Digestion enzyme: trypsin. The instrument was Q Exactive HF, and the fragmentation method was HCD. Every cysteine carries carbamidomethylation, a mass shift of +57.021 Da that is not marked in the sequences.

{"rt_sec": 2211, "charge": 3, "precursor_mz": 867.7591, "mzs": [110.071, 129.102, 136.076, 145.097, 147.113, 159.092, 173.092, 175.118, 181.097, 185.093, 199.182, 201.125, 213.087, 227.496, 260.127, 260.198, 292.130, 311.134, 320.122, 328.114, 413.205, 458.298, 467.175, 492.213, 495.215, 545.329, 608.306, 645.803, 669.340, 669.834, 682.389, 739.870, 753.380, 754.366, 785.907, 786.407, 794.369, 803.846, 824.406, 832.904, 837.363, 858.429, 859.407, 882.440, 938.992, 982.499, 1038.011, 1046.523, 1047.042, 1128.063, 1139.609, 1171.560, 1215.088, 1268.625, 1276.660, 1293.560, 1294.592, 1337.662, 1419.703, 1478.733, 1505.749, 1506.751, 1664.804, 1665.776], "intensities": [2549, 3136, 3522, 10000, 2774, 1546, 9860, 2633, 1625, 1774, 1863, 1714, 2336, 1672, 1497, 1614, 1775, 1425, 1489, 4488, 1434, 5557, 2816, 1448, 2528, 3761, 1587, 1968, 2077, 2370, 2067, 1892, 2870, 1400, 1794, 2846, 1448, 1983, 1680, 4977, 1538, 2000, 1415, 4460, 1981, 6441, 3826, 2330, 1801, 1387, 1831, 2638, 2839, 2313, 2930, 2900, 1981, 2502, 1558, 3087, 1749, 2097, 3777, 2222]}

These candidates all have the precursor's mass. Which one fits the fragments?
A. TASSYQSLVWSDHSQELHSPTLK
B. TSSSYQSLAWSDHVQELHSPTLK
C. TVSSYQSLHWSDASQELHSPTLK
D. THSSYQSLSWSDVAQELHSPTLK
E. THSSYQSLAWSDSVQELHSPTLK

Answer: A
b and y ion matches: 20 for A, 6 for B, 8 for C, 6 for D and 6 for E.

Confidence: secure
Peak labels: 110.071 [Imm-H]; 129.102 [y1-H2O]; 136.076 [Imm-Y]; 145.097 [a2]; 147.113 [y1]; 159.092 [Imm-W]; 173.092 [b2]; 185.093 [internal SP]; 201.125 [internal SL]; 260.127 [b3]; 260.198 [y2]; 292.130 [internal YQ]; 458.298 [y4]; 492.213 [b5-H2O]; 545.329 [y5]; 682.389 [y6]; 739.870 [y13 2+]; 824.406 [y14-NH3 2+]; 832.904 [y14 2+]; 882.440 [y15 2+]; 938.992 [y16 2+]; 982.499 [y17 2+]; 1038.011 [y18-NH3 2+]; 1046.523 [y18 2+]; 1128.063 [y19 2+]; 1139.609 [y10]; 1171.560 [b21 2+]; 1215.088 [y21 2+]; 1276.660 [y11]; 1478.733 [y13]; 1664.804 [y14]